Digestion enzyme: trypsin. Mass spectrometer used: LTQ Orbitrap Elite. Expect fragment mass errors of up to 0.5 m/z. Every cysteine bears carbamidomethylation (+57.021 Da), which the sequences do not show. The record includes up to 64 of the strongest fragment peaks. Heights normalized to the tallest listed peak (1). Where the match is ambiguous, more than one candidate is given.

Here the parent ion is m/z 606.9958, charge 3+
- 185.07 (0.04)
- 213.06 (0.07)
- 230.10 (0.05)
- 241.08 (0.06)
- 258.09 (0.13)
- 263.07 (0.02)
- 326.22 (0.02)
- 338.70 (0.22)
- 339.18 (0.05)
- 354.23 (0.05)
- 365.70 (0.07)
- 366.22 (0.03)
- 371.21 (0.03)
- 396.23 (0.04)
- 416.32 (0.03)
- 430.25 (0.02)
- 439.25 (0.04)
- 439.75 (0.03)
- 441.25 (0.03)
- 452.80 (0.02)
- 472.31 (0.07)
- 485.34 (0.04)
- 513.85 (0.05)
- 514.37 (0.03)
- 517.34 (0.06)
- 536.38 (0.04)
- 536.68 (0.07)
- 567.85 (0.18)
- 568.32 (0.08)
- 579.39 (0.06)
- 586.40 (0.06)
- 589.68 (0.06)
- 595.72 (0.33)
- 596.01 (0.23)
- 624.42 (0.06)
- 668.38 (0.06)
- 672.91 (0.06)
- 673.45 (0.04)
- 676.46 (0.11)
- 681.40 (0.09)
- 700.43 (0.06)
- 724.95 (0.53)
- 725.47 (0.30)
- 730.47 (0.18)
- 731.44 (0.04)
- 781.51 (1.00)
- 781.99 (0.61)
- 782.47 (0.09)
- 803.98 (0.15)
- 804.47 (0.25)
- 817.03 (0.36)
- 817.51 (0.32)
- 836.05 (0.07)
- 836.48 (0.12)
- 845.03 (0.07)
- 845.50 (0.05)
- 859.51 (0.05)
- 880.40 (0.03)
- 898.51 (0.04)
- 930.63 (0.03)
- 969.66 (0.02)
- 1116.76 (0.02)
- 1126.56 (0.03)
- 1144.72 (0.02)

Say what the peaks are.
{"y3 +LRK": 416.32, "y4 +Y": 579.39, "y5 +P": 676.46, "y5 2+": 338.70, "y7 2+ +ID": 452.80, "y8 2+ +E": 517.34, "y9 2+ +T": 567.85, "y10 2+ +L": 624.42, "y11 2+ +N": 681.40, "y12 2+ +S": 724.95, "y13 2+ +L": 781.51, "y14 2+ +A": 817.03, "b2 +WA": 258.09, "b3 +L": 371.21, "b6-NH3": 668.38, "a2": 230.10}

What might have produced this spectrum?
WALSNLTEIDPYLRK
Confidence: 99%

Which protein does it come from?
DNA polymerase III subunit epsilon (BAE27_12300, A0A1E7YKM7), residues 202 to 216.

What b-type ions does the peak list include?
b2 and b3.